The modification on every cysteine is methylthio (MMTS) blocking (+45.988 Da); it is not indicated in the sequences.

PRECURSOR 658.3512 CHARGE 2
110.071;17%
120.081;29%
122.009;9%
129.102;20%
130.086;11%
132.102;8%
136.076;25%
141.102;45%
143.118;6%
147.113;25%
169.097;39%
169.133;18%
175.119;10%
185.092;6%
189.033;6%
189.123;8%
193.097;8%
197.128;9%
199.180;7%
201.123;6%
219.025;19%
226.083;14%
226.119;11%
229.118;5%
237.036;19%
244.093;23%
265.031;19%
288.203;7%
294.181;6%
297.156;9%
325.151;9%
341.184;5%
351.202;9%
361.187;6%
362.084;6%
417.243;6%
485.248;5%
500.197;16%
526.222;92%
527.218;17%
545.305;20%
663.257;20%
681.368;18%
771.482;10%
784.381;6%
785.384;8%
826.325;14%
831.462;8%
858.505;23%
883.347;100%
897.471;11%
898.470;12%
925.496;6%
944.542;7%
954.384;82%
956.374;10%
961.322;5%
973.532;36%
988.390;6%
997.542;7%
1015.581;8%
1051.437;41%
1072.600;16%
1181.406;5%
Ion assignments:
y1	175.119
y2	288.203
y3	417.243
y4	545.305
y7	858.505
y8	973.532
y9	1072.600
b2	244.093
b2-H2O	226.083
b3-H2O	325.151
Best match: ENVDSLIQELR, probability 99%
Mods: none
Formula: C55H94N16O21
Calculated mass: 1314.6779 Da
Bond coverage: 7 of 10
From protein: Vacuolar protein sorting-associated protein 45 (Vps45, O08700)
Residues: 77-87
Likely also present: CDPAGYYCGFK (2+, m/z 658.24): y1 147.113, b2 265.031, y2 294.181, y3 351.202, b3 362.084, y4 500.197, y6 826.325, y7 883.347, y8 954.384, y9 1051.437

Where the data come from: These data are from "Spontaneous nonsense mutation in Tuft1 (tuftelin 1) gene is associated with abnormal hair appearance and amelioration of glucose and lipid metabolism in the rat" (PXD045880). Taxonomy: Rattus norvegicus. Sample details: strain: BXH6 recombinant inbred; material: liver; genotype: Tuft1 nonsense mutant. Proteolysis was carried out with trypsin. Setup: Orbitrap Exploris 480, HCD.